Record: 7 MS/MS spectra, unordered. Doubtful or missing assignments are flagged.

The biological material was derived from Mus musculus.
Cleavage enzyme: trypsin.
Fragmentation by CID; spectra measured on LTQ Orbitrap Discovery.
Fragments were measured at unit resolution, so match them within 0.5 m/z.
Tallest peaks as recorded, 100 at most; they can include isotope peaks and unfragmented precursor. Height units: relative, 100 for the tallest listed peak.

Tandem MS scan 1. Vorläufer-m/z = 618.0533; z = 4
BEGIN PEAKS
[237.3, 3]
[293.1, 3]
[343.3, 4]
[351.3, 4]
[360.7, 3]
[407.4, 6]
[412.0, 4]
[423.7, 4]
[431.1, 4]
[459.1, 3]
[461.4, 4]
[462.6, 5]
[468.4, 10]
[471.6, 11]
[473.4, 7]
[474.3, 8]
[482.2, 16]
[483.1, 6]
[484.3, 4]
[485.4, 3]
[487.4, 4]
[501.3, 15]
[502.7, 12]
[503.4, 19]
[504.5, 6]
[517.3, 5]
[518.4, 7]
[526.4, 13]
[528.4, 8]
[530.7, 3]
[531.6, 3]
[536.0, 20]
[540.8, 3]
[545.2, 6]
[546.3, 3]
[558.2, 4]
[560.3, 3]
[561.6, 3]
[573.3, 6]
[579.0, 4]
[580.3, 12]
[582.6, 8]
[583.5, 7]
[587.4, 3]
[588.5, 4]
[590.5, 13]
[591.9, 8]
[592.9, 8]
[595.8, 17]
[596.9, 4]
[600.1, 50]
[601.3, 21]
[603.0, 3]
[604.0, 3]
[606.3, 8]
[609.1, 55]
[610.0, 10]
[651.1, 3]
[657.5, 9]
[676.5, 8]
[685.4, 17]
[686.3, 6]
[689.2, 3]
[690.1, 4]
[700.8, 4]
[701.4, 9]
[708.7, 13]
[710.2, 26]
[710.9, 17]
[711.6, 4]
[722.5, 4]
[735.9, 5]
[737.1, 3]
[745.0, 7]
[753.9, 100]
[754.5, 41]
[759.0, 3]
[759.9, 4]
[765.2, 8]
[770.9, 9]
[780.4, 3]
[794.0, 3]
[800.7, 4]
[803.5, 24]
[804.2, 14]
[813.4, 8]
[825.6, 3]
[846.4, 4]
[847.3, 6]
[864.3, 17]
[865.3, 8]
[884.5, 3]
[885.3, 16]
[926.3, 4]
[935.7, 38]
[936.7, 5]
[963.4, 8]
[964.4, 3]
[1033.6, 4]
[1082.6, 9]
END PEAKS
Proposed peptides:
1. ASENVVTYVSWYQ[Deamidated]QKPEQSPK | 50%
2. ASENVVTYVSWYQQ[Deamidated]KPEQSPK | 45%
Same sequence; the site is what is uncertain.
Species: Mus musculus
Interpreted peaks, taking the likeliest candidate: y12^2+ 753.9, b6 600.1, y15^2+ 935.7, y11^2+ 710.2, y13^2+ 803.5, b6 M+1 601.3, y9^2+ or y13^3+ 536.0, y6 685.4, b8 864.3, y14^2+ 885.3, b5 501.3, y14^3+ 590.5, y8^2+ 471.6, b7 701.4, y18-H2O^2+ 1082.6, b8 M+1 865.3, b13^2+ or y19-H2O^3+ 765.2, y7 813.4, b9 963.4, y6 M+1 686.3, b9 M+1 964.4

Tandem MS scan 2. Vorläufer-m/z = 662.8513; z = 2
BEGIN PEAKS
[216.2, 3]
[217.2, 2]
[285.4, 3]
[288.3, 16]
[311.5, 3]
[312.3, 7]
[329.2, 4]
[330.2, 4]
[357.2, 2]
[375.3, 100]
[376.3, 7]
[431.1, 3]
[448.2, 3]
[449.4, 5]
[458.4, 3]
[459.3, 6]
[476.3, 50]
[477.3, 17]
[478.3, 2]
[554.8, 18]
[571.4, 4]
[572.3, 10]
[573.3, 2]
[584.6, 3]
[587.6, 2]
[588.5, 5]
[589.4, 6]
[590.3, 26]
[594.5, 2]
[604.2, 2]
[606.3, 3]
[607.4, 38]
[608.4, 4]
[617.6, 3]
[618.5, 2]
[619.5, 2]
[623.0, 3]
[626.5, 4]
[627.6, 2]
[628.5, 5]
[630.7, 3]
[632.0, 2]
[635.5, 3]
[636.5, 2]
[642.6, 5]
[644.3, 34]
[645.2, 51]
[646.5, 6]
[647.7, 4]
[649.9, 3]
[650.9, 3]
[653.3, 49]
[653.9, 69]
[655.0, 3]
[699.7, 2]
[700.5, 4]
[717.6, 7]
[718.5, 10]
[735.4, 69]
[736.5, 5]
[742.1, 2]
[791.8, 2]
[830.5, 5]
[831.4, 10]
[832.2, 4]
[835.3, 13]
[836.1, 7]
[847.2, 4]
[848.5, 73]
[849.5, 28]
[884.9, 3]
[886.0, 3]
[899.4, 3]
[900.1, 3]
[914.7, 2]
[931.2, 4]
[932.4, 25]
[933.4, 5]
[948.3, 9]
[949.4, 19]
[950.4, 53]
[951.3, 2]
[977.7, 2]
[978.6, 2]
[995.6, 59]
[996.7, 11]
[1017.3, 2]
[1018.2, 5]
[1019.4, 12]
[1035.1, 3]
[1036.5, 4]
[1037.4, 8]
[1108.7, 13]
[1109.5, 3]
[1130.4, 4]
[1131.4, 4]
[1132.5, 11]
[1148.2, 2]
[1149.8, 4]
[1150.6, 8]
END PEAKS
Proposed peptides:
1. N[Deamidated]TLFLQMTSLR | 75%
2. N[Deamidated]TLFLQMTSIR | 20%
These differ only by I and L, which have the same mass.
Interpreted peaks, taking the likeliest candidate: y3 375.3, y7 848.5, precursor-H2O^2+ 653.9, y6 735.4, y8 995.6, b8 950.4, y4 476.3, y5 607.4, b5 590.3, b8-H2O 932.4, y9^2+ 554.8, b4 477.3, y2 288.3, y9 1108.7, b9-H2O 1019.4, y8 M+1 996.7, b6 718.5, b5-H2O 572.3, b7-H2O or y7-NH3 831.4, b9 1037.4, b10 1150.6, y3 M+1 376.3, b3-H2O 312.3, y5-H2O 589.4, b8-H2O M+1 933.4, y6 M+1 736.5, y7-H2O 830.5, b3 330.2, b6-H2O 700.5, y5 M+1 608.4, y4-H2O 458.4, y9 M+1 1109.5, b2 217.2, y8-NH3 978.6, b8 M+1 951.3, b4 M+1 478.3, y3-H2O 357.2

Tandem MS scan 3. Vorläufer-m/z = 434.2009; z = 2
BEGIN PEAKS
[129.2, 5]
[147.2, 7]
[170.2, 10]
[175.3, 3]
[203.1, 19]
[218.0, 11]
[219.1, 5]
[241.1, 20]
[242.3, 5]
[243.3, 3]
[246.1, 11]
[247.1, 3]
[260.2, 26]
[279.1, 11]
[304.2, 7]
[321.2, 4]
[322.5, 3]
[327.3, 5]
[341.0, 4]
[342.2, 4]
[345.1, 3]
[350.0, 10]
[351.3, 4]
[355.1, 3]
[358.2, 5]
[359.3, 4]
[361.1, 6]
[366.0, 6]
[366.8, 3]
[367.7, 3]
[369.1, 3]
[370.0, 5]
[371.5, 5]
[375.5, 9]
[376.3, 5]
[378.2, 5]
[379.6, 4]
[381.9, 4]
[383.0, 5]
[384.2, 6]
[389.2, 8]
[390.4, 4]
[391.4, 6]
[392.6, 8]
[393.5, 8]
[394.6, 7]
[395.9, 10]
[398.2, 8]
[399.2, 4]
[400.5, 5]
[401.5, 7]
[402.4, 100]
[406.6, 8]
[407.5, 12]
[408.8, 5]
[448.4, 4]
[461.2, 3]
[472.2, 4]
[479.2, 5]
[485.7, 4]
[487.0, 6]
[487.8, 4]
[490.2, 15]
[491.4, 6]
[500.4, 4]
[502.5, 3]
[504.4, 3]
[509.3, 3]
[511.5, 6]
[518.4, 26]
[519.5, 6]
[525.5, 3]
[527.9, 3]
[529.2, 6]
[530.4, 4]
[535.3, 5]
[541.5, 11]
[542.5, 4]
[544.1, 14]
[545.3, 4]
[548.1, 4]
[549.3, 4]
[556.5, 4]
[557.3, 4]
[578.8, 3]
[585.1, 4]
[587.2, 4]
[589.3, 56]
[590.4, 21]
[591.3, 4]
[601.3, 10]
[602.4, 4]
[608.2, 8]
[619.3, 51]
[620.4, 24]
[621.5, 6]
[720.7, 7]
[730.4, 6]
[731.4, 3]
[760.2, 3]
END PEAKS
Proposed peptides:
1. M[Oxidation]MAEELK | 80%
2. MM[Oxidation]AEELK | 15%
Same sequence; the site is what is uncertain.
Interpreted peaks, taking the likeliest candidate: y5 589.3, y4 518.4, y2 260.2, y5 M+1 590.4, b2 279.1, b3 350.0, b5 608.2, y3 389.2, y1 147.2, y4 M+1 519.5, b4 479.2

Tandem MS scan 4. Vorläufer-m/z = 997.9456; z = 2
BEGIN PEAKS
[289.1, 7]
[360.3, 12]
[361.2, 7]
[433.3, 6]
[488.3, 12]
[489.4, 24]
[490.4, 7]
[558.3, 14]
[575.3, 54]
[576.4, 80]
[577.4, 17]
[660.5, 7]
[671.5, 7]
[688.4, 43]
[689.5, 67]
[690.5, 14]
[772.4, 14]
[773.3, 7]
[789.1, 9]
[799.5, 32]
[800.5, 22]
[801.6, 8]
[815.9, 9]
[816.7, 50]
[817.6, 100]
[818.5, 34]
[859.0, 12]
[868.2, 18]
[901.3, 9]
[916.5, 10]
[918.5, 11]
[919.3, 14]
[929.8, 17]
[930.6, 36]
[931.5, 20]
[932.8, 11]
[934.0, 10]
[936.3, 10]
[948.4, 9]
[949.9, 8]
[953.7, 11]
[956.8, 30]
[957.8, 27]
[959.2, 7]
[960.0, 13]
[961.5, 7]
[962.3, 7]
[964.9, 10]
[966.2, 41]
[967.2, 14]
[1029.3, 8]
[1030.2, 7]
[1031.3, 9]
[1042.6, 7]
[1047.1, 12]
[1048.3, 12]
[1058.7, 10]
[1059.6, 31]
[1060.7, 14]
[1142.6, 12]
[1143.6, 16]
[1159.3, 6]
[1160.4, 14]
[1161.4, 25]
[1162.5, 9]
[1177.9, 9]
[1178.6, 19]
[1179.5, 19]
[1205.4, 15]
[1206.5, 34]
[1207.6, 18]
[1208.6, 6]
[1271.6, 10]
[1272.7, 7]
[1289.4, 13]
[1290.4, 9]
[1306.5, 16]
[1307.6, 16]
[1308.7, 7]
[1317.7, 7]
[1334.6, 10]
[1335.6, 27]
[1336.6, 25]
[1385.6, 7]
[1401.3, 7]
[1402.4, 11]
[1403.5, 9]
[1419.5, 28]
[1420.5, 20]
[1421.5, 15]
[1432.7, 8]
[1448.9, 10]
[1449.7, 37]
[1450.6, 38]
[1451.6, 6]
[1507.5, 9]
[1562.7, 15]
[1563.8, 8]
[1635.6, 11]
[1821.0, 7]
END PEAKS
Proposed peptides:
1. MEGDLNEM[Oxidation]EIQ[Deamidated]LSQANR | 90%
PTMs: oxidation on M8 and deamidation on Q11
Interpreted peaks: y7 817.6, y5 575.3, y6 688.4, y12 M+1 1450.6, y12 1449.7, y8 930.6, y10 1206.5, y7 M+1 818.5, y9 1059.6, y11 1335.6, y11 M+1 1336.6, b10-NH3 1161.4, y8 M+1 931.5, b10 1178.6, y15^2+ 868.2, y10 M+1 1207.6, b11 1307.6, y13 1562.7, y5-NH3 558.3, b8-NH3 919.3, b10-H2O 1160.4, b7-NH3 772.4, y9 M+1 1060.7, b11-H2O 1289.4, b9-NH3 1048.3, y4 488.3, y3 360.3, b14 1635.6, b8-H2O 918.5, y16^2+ 932.8, b8 936.3, b10-NH3 M+1 1162.5, b13 1507.5, b7 789.1, b11-H2O M+1 1290.4, y13 M+1 1563.8, y12-NH3 1432.7, y6-NH3 671.5, y2 289.1, b11 M+1 1308.7, b7-NH3 M+1 773.3, b16 1821.0, b6 660.5, y11-H2O 1317.7, y9-NH3 1042.6, b4 433.3

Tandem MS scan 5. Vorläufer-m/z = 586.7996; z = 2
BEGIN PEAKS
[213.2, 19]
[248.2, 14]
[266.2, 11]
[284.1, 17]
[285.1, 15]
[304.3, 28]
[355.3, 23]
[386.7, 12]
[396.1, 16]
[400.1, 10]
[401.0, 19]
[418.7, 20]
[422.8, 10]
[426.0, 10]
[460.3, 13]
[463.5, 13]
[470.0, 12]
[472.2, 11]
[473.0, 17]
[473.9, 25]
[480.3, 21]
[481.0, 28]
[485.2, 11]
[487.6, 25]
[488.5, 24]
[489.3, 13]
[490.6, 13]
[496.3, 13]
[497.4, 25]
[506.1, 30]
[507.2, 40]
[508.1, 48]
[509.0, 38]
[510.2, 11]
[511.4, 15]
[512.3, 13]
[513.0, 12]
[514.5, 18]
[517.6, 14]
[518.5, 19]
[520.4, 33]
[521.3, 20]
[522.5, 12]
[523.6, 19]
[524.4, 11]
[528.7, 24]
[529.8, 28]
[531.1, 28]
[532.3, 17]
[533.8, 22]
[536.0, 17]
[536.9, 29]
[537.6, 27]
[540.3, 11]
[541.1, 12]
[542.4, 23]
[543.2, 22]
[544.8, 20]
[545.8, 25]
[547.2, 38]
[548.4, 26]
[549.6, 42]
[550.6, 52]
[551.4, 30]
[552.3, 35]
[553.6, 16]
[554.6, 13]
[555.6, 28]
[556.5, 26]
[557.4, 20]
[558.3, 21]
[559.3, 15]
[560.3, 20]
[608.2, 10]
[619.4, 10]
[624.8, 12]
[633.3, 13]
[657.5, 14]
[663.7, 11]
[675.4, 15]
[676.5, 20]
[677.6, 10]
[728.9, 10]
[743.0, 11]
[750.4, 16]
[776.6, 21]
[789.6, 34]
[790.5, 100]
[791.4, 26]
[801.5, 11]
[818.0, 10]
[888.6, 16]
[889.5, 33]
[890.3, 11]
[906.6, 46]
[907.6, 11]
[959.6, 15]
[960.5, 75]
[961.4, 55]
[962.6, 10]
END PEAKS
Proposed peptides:
1. VLAVNQ[Deamidated]ENER | 45%
2. VLAVNQEN[Deamidated]ER | 35%
3. VLAVN[Deamidated]QENER | 15%
Same sequence; the site is what is uncertain.
Species: Mus musculus
Interpreted peaks, taking the likeliest candidate: y6 790.5, y8 960.5, y8 M+1 961.4, y4 547.2, y7 889.5, y2 304.3, y6 M+1 791.4, b5 497.4, b2 213.2, b3-H2O 266.2

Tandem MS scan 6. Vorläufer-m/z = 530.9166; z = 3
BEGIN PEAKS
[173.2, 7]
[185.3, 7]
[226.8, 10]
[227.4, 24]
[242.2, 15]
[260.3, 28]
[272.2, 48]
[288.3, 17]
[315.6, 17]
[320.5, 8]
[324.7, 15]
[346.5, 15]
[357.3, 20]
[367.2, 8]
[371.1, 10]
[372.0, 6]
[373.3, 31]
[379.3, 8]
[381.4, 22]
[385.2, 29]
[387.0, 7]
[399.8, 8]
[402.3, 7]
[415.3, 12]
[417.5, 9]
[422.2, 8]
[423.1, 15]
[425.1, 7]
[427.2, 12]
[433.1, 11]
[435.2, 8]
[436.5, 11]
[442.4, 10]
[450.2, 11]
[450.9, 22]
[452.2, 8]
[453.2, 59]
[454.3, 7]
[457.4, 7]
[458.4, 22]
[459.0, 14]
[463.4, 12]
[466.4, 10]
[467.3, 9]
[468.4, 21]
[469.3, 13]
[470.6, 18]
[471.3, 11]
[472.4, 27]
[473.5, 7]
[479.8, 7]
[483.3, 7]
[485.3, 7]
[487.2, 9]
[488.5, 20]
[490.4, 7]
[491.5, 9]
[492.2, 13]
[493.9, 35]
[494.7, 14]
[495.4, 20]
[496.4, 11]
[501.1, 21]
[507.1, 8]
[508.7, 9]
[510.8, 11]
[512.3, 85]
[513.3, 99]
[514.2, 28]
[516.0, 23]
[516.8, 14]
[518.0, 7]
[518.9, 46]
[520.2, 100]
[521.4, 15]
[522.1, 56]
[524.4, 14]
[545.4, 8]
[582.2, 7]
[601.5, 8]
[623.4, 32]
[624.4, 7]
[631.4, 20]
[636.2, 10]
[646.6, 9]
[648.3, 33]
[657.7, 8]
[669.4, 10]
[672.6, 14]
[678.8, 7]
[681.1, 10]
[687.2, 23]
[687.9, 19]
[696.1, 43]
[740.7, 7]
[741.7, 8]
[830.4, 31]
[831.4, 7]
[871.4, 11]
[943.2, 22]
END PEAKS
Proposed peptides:
1. TVYHAEEIQC[Propionamide]NGR | 40%
2. other | 60%
Interpreted peaks: y4 520.2, y11^2+ 696.1, y5 648.3, b10^2+ 623.4, b7 830.4, b8^2+ 472.4, y6^2+ 381.4, b4 501.1, b7 M+1 831.4, b4-H2O 483.3, a2 173.2

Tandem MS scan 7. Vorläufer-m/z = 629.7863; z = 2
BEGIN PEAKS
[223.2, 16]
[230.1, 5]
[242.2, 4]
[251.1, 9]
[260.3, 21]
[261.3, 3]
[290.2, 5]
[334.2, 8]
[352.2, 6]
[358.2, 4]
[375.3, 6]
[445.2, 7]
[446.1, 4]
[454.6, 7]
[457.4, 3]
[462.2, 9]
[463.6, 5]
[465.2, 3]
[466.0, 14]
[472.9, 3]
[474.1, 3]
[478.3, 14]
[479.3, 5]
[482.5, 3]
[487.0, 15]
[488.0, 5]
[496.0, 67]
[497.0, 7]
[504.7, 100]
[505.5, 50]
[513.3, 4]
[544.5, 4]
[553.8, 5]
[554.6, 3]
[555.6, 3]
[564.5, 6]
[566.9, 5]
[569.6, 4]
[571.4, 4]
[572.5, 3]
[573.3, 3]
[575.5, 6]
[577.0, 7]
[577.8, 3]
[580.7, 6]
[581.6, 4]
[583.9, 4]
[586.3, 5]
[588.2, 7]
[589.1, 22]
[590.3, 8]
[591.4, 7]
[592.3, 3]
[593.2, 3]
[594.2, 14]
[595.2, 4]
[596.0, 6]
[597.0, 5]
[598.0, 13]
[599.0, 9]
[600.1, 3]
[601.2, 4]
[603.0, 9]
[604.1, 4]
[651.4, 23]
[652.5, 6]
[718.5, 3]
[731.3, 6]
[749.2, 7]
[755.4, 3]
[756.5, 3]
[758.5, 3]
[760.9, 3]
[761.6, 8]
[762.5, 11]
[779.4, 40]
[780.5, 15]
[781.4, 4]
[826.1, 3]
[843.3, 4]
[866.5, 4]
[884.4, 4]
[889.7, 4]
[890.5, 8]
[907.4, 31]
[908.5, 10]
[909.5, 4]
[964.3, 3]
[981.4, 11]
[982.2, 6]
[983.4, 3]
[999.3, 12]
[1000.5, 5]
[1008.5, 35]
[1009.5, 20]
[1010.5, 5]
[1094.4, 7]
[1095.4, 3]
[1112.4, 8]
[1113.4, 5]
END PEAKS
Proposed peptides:
1. SYTQQM[Oxidation]EDLK | 99%
PTMs: oxidation on M6 | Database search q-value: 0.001 | Species: Mus musculus
Interpreted peaks: y8^2+ 504.7, y8-H2O^2+ 496.0, y6 779.4, y8 1008.5, y7 907.4, y5 651.4, y2 260.3, y8 M+1 1009.5, a2 223.2, y6 M+1 780.5, b8 999.3, y6-NH3 762.5, b8-H2O 981.4, y7 M+1 908.5, b2 251.1, b4-H2O 462.2, b3-H2O 334.2, y7-NH3 890.5, b9 1112.4, b9-H2O 1094.4, y3 375.3, b8-H2O M+1 982.2, b3 352.2, y5 M+1 652.5, b9 M+1 1113.4, b8 M+1 1000.5, y2-H2O 242.2, y3-NH3 358.2, b7 884.4, b6 755.4